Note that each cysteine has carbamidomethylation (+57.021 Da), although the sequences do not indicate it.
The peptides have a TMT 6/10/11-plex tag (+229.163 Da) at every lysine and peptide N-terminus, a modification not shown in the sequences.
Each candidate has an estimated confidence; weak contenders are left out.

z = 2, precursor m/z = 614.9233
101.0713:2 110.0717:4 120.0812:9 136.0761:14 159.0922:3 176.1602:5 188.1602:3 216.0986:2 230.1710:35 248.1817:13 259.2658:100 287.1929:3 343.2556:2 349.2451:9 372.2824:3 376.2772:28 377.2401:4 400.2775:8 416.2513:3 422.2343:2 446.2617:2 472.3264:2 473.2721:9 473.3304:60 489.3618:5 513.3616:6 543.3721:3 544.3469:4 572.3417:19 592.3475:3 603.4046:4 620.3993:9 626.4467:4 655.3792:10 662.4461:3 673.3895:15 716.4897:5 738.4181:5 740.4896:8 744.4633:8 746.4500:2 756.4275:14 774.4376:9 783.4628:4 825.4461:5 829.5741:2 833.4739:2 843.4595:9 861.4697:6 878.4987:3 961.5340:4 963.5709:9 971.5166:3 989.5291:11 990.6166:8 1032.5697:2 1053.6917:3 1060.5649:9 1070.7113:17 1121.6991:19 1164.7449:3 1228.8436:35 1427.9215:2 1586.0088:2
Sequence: GLILNIK (probable, 90%)
PTMs: only the fixed ones; Molecular formula: C52[13C]8H107N11[15N]2O13; Error: +0.0 ppm; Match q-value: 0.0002; Protein match: Uncharacterized membrane protein YfkQ (yfkQ, O34486); Protein positions: 130-136; Measured neutral mass: 1227.832 Da; Stretches of unproven order: none
Identified fragments: 376.2772: y1; 489.3618: y2; 603.4046: y3; 716.4897: y4; 829.5741: y5; 287.1929: b1; 400.2775: b2; 513.3616: b3; 626.4467: b4; 740.4896: b5; 372.2824: a2; 1228.8436: precursor; 230.1710: tag ion
Likely co-fragmented peptide: WGVTTSQAYFPK/3 at m/z 615.01, with 473.2721: b2; 473.3304: y2; 572.3417: b3; 620.3993: y3; 673.3895: b4; 774.4376: b5; 783.4628: y4; 861.4697: b6; 989.5291: b7; 1060.5649: b8

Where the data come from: This one is from Bacillus subtilis PY79. Recorded for this sample: strain: PY79; material: mature spores; extract: high pH reversed-phase peptide fraction; fraction: 8. The peptides result from digestion with trypsin. Source instrument: Orbitrap Fusion.